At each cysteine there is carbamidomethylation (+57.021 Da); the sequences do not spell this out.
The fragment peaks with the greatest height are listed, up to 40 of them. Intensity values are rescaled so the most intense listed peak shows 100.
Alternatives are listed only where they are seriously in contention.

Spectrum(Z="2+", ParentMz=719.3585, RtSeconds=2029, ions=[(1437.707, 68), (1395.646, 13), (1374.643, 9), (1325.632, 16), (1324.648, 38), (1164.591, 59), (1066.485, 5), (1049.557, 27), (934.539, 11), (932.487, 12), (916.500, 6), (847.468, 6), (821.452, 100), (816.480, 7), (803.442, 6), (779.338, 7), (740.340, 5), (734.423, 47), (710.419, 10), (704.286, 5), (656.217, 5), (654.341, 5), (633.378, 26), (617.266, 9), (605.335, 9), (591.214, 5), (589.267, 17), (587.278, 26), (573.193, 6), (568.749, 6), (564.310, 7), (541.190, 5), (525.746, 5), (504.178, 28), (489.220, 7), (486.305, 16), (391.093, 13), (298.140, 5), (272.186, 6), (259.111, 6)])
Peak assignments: y4+ 486.305; y5+ +F 633.378; y6+ +T 734.423; y7+ +S 821.452; y8+ +L 934.539; y9+ +D 1049.557; y10+ +D 1164.591; b4+ 504.178; b5+ +L 617.266; b6+ +S 704.286; y7-H2O+ 803.442; a5+ 589.267; precursor+ 1437.707; CDD internal 391.093
Top candidate: LCDDLSTFLTPR, probability 0.99
Mods: only the fixed ones
Chemical formula: C62H100N16O21S
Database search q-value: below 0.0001
Stretches of unproven order: L1-C2, L9-R12

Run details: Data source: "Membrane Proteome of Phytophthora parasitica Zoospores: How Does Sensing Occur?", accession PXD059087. The biological material was derived from Phytophthora nicotianae. Recorded for this sample: material: zoospore flagella membrane fraction; time: zoospore stage; medium: V8 liquid medium, then 2% water agar for 7 days, zoospores released in water; extract: membrane-enriched (Mem-PER), SDS-PAGE gel band in-gel tryptic digest. The proteins underwent trypsin digestion. The peptides were measured on timsTOF Pro.